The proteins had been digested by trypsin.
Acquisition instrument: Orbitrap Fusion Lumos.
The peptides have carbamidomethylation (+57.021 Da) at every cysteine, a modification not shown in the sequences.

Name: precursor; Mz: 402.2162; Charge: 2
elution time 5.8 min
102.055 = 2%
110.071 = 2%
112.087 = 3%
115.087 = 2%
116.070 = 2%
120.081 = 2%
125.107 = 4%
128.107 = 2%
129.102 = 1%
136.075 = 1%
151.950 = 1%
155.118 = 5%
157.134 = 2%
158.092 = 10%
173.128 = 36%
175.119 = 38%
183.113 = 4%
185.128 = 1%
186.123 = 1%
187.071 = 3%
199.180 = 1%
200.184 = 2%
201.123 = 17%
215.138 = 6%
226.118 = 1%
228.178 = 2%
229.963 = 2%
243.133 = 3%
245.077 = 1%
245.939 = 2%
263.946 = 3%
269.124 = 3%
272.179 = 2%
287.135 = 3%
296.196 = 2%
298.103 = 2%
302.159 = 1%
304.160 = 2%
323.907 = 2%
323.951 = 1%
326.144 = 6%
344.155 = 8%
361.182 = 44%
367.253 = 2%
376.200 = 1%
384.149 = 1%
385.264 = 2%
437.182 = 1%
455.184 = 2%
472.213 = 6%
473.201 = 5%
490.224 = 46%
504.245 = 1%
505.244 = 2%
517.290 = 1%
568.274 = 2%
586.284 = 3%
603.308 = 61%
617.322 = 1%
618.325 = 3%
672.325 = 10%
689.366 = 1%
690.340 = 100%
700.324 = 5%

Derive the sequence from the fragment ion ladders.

With m/z 402.2162 and charge 2+, the precursor has a neutral mass of 802.418 Da.

y-ion series, C-terminus onward, starting at 19.018 (water plus a proton):
y1 175.119: +156.101 = R
y2 304.160: +129.041 = E
y3 361.182: +57.022 = G
y4 490.224: +129.042 = E
y5 603.308: +113.084 = L/I
y6 690.340: +87.032 = S
Final y -> MH+: 113.09 = L/I

Peptide matched to the spectrum: LSLEGER, computed mass 802.418 Da. The masses do not tell L from I, so that choice is not read from the ladders.

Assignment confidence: 99%
Marked peaks:
m/z 175.119: y1
m/z 304.160: y2
m/z 361.182: y3
m/z 490.224: y4
m/z 603.308: y5
m/z 302.159: y5 2+
m/z 690.340: y6
m/z 201.123: b2
m/z 158.092: y1-NH3
m/z 287.135: y2-NH3
m/z 344.155: y3-NH3
m/z 472.213: y4-H2O
m/z 473.201: y4-NH3
m/z 586.284: y5-NH3
m/z 672.325: y6-H2O
m/z 183.113: b2-H2O
m/z 296.196: b3-H2O
m/z 173.128: a2
m/z 187.071: internal EG
m/z 215.138: internal LE-CO
m/z 243.133: internal LE
m/z 102.055: E immonium
m/z 112.087: R-NH3 immonium